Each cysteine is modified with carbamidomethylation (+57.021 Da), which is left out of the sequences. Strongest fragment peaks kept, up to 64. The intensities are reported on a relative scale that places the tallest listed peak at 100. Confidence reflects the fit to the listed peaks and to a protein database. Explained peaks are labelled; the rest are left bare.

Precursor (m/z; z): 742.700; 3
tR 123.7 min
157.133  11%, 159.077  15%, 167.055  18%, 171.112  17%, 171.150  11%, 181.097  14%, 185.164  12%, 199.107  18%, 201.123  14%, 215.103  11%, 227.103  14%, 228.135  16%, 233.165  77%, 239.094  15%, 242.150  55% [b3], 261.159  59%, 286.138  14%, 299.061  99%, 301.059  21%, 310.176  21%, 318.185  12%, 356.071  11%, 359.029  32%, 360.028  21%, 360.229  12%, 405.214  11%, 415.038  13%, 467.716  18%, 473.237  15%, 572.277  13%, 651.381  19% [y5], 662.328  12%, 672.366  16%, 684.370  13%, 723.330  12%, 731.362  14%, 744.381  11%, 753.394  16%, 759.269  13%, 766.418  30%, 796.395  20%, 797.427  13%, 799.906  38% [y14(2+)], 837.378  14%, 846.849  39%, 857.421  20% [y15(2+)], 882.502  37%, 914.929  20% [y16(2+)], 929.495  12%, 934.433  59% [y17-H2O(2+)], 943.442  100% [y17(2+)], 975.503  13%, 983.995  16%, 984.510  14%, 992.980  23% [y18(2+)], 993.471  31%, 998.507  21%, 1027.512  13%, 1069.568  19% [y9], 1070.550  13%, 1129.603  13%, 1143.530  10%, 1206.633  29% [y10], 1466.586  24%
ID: AGLVGDDGPTHHGVFDLSYLR (confidence 0.90)
Modified residues: none | Molecular formula: C99H148N28O31 | Explained intensity: 26% | Bond coverage: 8 of 20 | Protein match: 1-deoxy-D-xylulose-5-phosphate synthase (dxs, O67036) | Location: 420-440 | Species: Aquifex aeolicus | Order taken from the database: A1-L3, G8-H11, G13-D16, L17-R21

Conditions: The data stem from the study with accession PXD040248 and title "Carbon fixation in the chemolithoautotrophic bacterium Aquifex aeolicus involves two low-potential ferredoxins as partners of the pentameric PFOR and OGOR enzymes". Organism of origin: Aquifex aeolicus. Conditions of this sample: strain: VF5; material: cells; medium: SME mineral medium with H2/CO2 and thiosulfate; time: late exponential phase; extract: soluble fraction. Digestion of the proteins employed trypsin. Precursors were fragmented using HCD; instrument: Q Exactive.